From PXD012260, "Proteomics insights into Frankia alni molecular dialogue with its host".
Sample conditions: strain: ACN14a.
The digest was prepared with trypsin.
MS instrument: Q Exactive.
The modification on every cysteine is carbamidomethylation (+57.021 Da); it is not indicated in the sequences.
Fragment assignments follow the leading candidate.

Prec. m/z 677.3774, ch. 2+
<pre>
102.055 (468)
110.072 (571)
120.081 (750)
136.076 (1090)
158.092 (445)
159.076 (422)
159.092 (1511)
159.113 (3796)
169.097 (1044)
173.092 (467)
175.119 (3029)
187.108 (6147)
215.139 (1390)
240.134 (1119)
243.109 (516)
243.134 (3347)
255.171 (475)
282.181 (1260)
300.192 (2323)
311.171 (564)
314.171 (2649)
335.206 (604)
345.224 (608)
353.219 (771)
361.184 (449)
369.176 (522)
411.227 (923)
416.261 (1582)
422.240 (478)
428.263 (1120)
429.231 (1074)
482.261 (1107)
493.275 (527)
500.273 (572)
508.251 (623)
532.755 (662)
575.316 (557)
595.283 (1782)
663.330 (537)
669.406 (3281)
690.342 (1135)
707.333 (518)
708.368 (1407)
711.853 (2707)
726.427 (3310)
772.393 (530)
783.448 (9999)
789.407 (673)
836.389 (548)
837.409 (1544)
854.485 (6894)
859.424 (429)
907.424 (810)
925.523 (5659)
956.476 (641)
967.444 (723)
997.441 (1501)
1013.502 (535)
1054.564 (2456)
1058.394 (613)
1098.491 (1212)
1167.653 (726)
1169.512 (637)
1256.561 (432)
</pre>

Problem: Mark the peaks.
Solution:
175.119	y1 +R
345.224	y3 +AV
416.261	y4 +A
669.406	y7 +PGV
335.206	y7++
726.427	y8 +G
783.448	y9 +G
854.485	y10 +A
925.523	y11 +A
1054.564	y12 +E
1167.653	y13 +L
187.108	b2 +SV
300.192	b3 +L
429.231	b4 +E
500.273	b5 +A
158.092	y1-NH3
169.097	b2-H2O
282.181	b3-H2O
411.227	b4-H2O
482.261	b5-H2O
159.113	a2
215.139	internal LE-CO
243.134	internal LE
311.171	internal GPGV
314.171	internal LEA
102.055	imm(E)

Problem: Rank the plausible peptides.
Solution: SVLEAAGGPGVAAVR
Conf.: 0.99
Alternative assignments: nothing close
Further peaks fit a co-eluting peptide: VSATCELSFGER, charge 2, m/z 678.32; its peaks: y3 361.184, y4 508.251, y5 595.283, y6 708.368, y7 837.409, y8 997.441, y9 1098.491, y11 1256.561